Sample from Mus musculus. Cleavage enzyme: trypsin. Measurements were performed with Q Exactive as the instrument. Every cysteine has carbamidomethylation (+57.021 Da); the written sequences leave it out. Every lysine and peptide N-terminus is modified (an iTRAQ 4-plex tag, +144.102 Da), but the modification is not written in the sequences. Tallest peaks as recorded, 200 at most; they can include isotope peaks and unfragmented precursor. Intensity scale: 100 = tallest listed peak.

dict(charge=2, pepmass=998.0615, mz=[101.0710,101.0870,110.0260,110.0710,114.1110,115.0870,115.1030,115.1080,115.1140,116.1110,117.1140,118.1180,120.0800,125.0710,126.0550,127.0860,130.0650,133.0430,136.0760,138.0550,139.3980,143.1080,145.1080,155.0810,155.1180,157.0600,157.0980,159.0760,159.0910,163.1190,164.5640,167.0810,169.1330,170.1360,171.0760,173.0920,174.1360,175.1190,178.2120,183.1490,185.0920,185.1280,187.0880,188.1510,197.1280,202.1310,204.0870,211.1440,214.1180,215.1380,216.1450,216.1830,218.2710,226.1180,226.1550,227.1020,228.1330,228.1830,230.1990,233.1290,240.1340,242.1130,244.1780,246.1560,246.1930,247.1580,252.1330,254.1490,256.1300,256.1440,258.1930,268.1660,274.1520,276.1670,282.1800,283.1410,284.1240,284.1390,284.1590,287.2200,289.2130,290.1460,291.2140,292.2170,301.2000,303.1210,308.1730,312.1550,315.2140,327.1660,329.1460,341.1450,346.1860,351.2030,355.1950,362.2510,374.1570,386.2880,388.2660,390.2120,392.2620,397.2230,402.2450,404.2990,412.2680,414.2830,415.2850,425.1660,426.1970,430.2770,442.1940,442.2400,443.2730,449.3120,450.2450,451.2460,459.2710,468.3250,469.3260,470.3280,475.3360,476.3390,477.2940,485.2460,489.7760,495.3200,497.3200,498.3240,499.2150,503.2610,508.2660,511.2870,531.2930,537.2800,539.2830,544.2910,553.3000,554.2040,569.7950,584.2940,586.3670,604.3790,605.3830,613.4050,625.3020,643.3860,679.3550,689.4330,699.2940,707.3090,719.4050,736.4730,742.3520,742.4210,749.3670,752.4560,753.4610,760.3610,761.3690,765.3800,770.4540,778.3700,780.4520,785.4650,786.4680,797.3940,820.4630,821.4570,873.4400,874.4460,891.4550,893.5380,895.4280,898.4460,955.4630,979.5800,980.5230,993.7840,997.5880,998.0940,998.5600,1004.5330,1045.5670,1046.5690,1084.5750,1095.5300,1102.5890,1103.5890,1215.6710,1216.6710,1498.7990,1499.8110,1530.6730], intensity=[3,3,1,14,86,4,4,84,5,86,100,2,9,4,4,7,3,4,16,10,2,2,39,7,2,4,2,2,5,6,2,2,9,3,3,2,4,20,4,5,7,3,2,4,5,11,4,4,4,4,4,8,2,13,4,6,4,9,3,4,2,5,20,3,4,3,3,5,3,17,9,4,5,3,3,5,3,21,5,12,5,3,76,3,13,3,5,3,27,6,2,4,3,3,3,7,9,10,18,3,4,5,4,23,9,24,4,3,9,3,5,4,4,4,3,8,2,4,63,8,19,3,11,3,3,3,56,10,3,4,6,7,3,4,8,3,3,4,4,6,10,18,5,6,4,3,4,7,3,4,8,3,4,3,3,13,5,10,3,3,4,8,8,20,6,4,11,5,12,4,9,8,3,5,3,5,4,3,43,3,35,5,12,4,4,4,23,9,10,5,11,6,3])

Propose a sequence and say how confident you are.
  VGPVPWLGPQTDEAIK, probability 99%

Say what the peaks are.
| m/z | ion |
|---|---|
| 101.0710 | Imm-Q |
| 114.1110 | reporter |
| 115.1030 | reporter |
| 115.1080 | reporter |
| 115.1140 | reporter |
| 116.1110 | reporter |
| 117.1140 | reporter |
| 118.1180 | reporter isotope |
| 145.1080 | tag ion |
| 159.0910 | Imm-W |
| 216.1830 | a(1) |
| 244.1780 | b(1) |
| 254.1490 | int GPV |
| 268.1660 | int LGP |
| 283.1410 | int GPQ |
| 291.2140 | y(1) |
| 292.2170 | y(1) isotope |
| 301.2000 | b(2) |
| 327.1660 | int PQT |
| 351.2030 | int GPVP |
| 386.2880 | y(2)-H2O |
| 397.2230 | int PWL |
| 404.2990 | y(2) |
| 442.1940 | int PQTD |
| 469.3260 | a(4) |
| 470.3280 | a(4) isotope |
| 475.3360 | y(3) |
| 476.3390 | y(3) isotope |
| 497.3200 | b(4) |
| 498.3240 | b(4) isotope |
| 586.3670 | y(4)-H2O |
| 604.3790 | y(4) |
| 605.3830 | y(4) isotope |
| 679.3550 | int PWLGPQ |
| 719.4050 | y(5) |
| 752.4560 | a(6) |
| 753.4610 | a(6) isotope |
| 780.4520 | b(6) |
| 893.5380 | b(7) |
| 1045.5670 | y(8) |
| 1046.5690 | y(8) isotope |
| 1084.5750 | y(9)-H2O |
| 1102.5890 | y(9) |
| 1103.5890 | y(9) isotope |
| 1215.6710 | y(10) |
| 1216.6710 | y(10) isotope |
| 1498.7990 | y(12) |
| 1499.8110 | y(12) isotope |

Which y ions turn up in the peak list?
y1, y2, y3, y4, y5, y8, y9, y10 and y12.

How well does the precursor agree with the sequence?
Since the calculated m/z is 998.0613, the error works out to +0.2 ppm.